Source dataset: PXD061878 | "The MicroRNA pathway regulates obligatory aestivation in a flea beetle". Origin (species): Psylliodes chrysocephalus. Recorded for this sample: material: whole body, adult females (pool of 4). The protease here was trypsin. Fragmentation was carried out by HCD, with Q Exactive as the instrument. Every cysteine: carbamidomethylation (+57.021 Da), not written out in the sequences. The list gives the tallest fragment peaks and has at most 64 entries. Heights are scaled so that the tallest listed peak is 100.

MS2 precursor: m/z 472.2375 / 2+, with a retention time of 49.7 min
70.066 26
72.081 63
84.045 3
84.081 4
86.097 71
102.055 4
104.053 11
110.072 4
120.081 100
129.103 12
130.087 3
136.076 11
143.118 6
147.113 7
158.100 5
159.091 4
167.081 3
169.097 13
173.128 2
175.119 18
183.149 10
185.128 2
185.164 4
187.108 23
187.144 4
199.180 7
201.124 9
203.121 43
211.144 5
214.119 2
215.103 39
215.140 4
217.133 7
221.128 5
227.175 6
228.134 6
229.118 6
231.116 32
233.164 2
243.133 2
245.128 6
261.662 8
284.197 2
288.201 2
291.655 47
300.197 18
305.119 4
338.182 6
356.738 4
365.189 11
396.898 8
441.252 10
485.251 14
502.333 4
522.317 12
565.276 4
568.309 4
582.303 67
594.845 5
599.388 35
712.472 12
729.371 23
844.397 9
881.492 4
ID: VDFPFYR (99%)
Formula: C47H62N10O11; Calculated mass: 942.4600 Da; Bonds covered: 6 of 6; Protein: Peptidase C1A papain C-terminal domain-containing protein (PSYICH_LOCUS11231, A0A9P0GID6); Residues: 205-211; Organism: Psylliodes chrysocephalus; Observed mass: 942.460 Da; Specificity: one end was not made by the enzyme
Ions assigned: 70.066 is imm(P), 72.081 is imm(V), 120.081 is imm(F), 136.076 is imm(Y), 175.119 is y1, 187.108 is a2, 215.103 is b2, 217.133 is FP-28 internal, 245.128 is FP internal, 291.655 is y4(2+), 338.182 is y2, 365.189 is y5(2+), 485.251 is y3, 565.276 is y4-17, 582.303 is y4, 729.371 is y5, 844.397 is y6